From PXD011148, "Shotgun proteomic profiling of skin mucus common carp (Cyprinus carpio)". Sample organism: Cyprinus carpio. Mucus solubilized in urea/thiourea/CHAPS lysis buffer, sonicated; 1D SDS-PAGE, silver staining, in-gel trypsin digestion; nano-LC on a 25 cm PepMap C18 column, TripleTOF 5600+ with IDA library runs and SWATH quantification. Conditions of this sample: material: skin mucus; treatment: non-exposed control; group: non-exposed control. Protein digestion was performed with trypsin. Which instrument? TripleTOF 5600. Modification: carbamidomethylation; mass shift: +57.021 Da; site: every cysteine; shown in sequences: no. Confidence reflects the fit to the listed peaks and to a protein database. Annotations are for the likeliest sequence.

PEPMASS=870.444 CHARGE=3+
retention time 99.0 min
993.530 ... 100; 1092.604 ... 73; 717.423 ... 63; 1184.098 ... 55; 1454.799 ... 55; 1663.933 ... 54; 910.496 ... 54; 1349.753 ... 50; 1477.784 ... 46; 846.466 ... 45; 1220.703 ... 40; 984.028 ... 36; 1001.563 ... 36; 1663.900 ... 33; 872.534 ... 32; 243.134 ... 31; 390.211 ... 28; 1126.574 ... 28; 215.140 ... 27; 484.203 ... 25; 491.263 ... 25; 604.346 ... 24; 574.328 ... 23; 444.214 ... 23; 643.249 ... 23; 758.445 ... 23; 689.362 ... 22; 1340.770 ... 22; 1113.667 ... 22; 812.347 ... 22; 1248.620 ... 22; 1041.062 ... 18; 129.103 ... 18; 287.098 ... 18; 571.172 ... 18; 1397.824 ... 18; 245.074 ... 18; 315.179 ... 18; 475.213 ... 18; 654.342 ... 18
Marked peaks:
390.211	y3 +NTR
491.263	y4 +T
604.346	y5 +L
717.423	y6 +L
846.466	y7 +E
993.530	y8 +F
1092.604	y9 +V
1220.703	y10 +K
1349.753	y11 +E
1477.784	y12 +Q
1663.900	y14 +SV
910.496	y16++ +GV
984.028	y17++ +F
1041.062	y18++ +N
1126.574	y20++ +GN
1184.098	y21++ +D
1248.620	y22++ +E
243.134	b2 +IE
215.140	a2
287.098	DGN internal
Possible peptides:
1. IEDGNNFGVSVQEKVFELLTNTR: 99%
Elemental formula: C114H181N31O39
Monoisotopic mass: 2608.3133 Da
Cleavages seen: 17 of 22
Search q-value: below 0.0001
Observed mass: 2608.310 Da